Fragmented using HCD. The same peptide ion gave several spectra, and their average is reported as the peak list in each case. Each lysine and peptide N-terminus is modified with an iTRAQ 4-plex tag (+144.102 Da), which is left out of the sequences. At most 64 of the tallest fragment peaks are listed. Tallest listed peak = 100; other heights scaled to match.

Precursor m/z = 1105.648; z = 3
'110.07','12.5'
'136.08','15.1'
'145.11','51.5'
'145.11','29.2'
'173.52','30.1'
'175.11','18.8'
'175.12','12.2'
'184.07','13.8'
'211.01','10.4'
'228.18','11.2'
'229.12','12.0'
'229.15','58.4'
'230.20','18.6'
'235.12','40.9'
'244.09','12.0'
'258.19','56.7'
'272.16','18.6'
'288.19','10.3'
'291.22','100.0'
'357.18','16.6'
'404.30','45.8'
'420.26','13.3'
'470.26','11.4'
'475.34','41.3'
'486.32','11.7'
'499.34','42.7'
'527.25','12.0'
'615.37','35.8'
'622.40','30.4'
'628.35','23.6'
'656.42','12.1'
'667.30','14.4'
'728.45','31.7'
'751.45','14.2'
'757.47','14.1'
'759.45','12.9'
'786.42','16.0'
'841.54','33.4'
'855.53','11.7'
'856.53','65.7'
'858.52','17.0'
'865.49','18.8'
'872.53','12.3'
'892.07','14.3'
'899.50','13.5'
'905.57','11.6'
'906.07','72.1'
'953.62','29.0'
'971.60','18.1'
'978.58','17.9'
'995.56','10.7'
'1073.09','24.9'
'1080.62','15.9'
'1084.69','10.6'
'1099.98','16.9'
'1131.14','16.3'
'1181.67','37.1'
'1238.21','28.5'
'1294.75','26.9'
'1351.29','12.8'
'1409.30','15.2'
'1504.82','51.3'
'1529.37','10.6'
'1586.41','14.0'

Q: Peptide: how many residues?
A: Residues: 26.

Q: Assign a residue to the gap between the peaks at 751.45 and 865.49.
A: Peak-to-peak difference 114.04; matches asparagine (N), residue mass 114.04.

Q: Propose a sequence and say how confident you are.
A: IIQDILLTTGINKVPSENVLNEFAIK (confidence 99%)

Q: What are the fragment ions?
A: 291.22 [y1] | 906.07 [b14++] | 856.53 [b13++] | 258.19 [b1] | 145.11 [tag ion] | 1504.82 [y12] | 404.30 [y2] | 499.34 [b3] | 475.34 [y3] | 1181.67 [y19++] | 622.40 [y4] | 953.62 [b7] | 1238.21 [y20++] | 1294.75 [y21++] | 865.49 [y6] | 272.16 [internal TGI] | 230.20 [a1] | 978.58 [y7] | 1099.98 [prec-NH3+++] | 357.18 [internal IQD] | 1131.14 [y18++] | 1080.62 [y17++] | 751.45 [y5] | 1351.29 [y22++] | 244.09 [internal QD] | 229.12 [internal DI] | 527.25 [internal PSENV] | 486.32 [internal NKV] | 470.26 [internal IQDI] | 995.56 [y15++] | 1529.37 [y25++]